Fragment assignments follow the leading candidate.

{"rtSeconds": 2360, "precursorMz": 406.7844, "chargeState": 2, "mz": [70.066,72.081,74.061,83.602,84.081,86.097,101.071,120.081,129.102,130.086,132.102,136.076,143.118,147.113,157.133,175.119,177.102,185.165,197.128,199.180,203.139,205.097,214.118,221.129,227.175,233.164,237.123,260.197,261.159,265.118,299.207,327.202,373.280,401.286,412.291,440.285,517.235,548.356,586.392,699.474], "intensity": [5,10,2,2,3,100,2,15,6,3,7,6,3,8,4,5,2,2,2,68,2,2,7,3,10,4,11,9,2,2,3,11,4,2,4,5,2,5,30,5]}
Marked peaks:
86.097,Imm-L/I
199.180,a2
586.392,y6
327.202,int(IGGV)
72.081,Imm-V
227.175,b2
260.197,y2
147.113,y1
214.118,int(GGV)
129.102,y1-H2O
440.285,b5
699.474,y7
412.291,a5
373.280,y3
84.081,Imm-K-NH3
130.086,y1-NH3
Suggested sequence: LIGGVLLK
ID confidence: confident, 98%
Not ruled out: none found
Modifications: none
Chemical formula: C39H73N9O9
Calculated monoisotopic mass: 811.5531 Da
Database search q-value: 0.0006
Neutral mass: 811.554 Da
Order not fixed by the main ion series: G3-V5

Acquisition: Species: Psylliodes chrysocephalus. Sample conditions: material: whole body, adult females (pool of 4). The proteins underwent trypsin digestion. Run on Q Exactive, fragmented with HCD.